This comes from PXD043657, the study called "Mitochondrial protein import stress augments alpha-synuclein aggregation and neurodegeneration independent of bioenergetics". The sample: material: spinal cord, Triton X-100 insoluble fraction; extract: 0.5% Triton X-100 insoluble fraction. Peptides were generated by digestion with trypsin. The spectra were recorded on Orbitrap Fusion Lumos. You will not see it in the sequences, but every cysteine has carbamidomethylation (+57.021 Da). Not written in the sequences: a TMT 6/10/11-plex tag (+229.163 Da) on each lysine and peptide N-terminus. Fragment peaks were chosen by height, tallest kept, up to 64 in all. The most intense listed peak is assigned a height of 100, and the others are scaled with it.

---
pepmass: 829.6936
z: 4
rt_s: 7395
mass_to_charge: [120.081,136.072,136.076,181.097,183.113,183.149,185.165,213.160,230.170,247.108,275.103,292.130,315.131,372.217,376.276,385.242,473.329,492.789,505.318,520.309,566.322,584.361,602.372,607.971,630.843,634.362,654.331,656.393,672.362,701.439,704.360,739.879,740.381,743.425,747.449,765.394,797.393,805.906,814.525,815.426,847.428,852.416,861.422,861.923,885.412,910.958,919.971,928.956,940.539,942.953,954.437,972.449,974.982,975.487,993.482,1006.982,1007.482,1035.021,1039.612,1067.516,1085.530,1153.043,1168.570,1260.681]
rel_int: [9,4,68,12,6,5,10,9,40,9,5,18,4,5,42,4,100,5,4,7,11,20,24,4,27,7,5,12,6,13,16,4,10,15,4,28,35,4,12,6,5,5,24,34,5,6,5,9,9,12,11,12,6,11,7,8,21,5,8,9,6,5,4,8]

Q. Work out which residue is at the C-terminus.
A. K (lysine).

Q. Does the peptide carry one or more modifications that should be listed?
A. Yes, the peptide carries oxidation on M9.

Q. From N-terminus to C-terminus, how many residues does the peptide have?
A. The peptide has 23 residues.

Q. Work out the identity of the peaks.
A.
376.276 → y1 +K
473.329 → y2 +P
602.372 → y3 +E
701.439 → y4 +V
814.525 → y5 +L
743.425 → b4
372.217 → b4++
492.789 → b6++ +QL
566.322 → b7++ +F
1260.681 → b8 +E
630.843 → b8++
704.360 → b9++ +M(+15.99)
739.879 → b10++ +A
797.393 → b11++ +D
861.422 → b12++ +Q
942.953 → b13++ +Y
1006.982 → b14++ +Q
584.361 → y3-H2O
852.416 → b12-H2O++
185.165 → VL-CO internal
213.160 → VL internal
292.130 → QY internal
315.131 → ADQ internal
120.081 → Imm-F
136.076 → Imm-Y
230.170 → intact tag
861.923 → b12++ isotope

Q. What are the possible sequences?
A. ERLDQLFEM(+15.99)ADQYQYQVVLVEPK - near certain, 99%